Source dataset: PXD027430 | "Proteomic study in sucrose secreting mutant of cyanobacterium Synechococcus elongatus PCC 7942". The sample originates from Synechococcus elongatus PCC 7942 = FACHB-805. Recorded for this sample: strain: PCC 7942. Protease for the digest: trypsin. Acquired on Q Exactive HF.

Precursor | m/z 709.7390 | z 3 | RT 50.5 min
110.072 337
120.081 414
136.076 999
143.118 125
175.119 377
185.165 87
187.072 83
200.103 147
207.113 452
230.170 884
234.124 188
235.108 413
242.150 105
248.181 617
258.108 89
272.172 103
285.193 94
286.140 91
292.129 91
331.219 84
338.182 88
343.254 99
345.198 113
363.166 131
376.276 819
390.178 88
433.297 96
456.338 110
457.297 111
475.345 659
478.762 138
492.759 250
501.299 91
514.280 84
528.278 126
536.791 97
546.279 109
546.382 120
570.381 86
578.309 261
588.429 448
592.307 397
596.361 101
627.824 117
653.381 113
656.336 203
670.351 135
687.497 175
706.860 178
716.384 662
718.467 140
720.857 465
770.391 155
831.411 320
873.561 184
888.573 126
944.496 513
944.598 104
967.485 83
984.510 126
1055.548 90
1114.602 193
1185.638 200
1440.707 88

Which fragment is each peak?
376.276 y1 +K[+229.1629] | 475.345 y2 +V | 588.429 y3 +I | 687.497 y4 +V | 873.561 y6 +GE | 944.598 y7 +A | 345.198 b1 +[+229.1629]-D | 501.299 b2 +R | 984.510 b6 | 492.759 b6^2 | 1055.548 b7 +A | 528.278 b7^2 | 592.307 b8^2 +Q | 627.824 b9^2 +A | 656.336 b10^2 +G | 1440.707 b11 +E | 720.857 b11^2 | 770.391 b12^2 +V | 242.150 b2-18^2 | 670.351 b3-17 | 967.485 b6-17 | 258.108 int. AGE | 286.140 int. GEV | 230.170 cleaved tag

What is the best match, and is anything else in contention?
1. [+229.1629]-DRWPAEAQAGEVIVK[+229.1629] - firm

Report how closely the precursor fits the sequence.
m/z (calc) = 709.7369; error = +2.9 ppm.